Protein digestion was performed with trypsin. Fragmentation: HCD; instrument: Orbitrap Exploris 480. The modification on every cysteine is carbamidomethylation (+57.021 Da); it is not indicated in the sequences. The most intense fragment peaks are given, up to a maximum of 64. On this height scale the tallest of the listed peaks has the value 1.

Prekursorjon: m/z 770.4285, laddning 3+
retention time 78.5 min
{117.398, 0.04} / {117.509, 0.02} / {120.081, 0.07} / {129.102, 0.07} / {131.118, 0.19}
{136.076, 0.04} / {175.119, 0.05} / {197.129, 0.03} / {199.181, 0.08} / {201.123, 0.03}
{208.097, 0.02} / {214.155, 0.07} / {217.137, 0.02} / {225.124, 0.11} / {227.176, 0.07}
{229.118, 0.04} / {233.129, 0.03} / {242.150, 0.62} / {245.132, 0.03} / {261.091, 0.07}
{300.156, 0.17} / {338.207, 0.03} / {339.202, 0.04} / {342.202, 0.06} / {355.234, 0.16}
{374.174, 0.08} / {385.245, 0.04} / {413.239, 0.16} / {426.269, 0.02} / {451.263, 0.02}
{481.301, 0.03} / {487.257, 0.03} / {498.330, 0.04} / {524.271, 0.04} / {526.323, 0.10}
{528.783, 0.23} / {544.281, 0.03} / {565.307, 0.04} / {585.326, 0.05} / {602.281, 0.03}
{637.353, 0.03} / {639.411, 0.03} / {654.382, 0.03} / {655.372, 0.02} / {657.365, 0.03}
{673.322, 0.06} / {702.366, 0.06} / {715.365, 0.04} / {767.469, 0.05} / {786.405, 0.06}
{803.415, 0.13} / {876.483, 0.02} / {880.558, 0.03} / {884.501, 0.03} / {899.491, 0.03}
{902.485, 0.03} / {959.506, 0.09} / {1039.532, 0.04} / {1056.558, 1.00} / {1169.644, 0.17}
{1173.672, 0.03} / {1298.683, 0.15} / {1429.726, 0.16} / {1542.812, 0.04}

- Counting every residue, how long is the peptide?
  Length: 20 residues.

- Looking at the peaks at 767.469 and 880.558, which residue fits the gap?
  The difference is 113.089, which corresponds to leucine or isoleucine (L/I), residue mass 113.084.

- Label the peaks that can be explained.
  175.119 y1; 451.263 y3; 565.307 y4; 702.366 y5; 803.415 y6; 902.485 y7; 959.506 y8; 1056.558 y9; 528.783 y9^2; 1169.644 y10; 585.326 y10^2; 1298.683 y11; 1429.726 y12; 715.365 y12^2; 1542.812 y13; 242.150 b2; 355.234 b3; 654.382 b6; 767.469 b7; 880.558 b8; 1039.532 y9-17; 225.124 b2-17; 338.207 b3-17; 637.353 b6-17; 214.155 a2; 199.181 internal IL-28; 201.123 internal VT; 217.137 internal LM-28; 227.176 internal IL; 229.118 internal DL; 245.132 internal LM; 261.091 internal ME; 300.156 internal LAD; 342.202 internal DLL; 374.174 internal LME; 413.239 internal ILAD; 426.269 internal QILA; 487.257 internal LLME; 136.076 Imm-Y

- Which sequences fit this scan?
  IQILADLLMELPGVTHNYLR
Estimated probability: 99%